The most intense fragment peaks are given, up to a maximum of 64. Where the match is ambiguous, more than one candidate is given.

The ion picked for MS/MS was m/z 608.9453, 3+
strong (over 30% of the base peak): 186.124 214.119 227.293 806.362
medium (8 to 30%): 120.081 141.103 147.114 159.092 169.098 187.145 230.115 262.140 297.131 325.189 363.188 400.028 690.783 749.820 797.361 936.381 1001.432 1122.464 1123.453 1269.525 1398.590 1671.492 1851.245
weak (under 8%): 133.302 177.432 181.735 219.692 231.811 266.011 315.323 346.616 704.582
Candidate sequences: {"NVLTQFWGMDFTTDK, carrying a sodium ion in place of a proton (+21.982 Da) at an undetermined site": 0.90}
Protein: Small ribosomal subunit protein eS1y (RPS3AB, Q42262)
Residues: 95-109
Protein's organism: Arabidopsis thaliana
Assigned peaks: [(186.124, "a2"), (806.362, "y13 2+"), (214.119, "b2"), (120.081, "imm(F)"), (749.820, "y12 2+"), (1269.525, "y10"), (159.092, "imm(W)"), (1122.464, "y9"), (936.381, "y8"), (690.783, "y11-NH3 2+"), (230.115, "int(TQ)"), (262.140, "y2"), (363.188, "y3"), (147.114, "y1"), (797.361, "y13-H2O 2+")]

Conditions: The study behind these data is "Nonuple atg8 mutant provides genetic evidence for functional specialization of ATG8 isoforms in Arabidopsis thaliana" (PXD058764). The sample was obtained from Arabidopsis thaliana. The sample: strain: Col-0; material: seedlings, 7-day-old; extract: streptavidin pull-down of biotinylated proteins, on-bead trypsin digest. Protease: trypsin. Measured on Orbitrap Exploris 480 (HCD).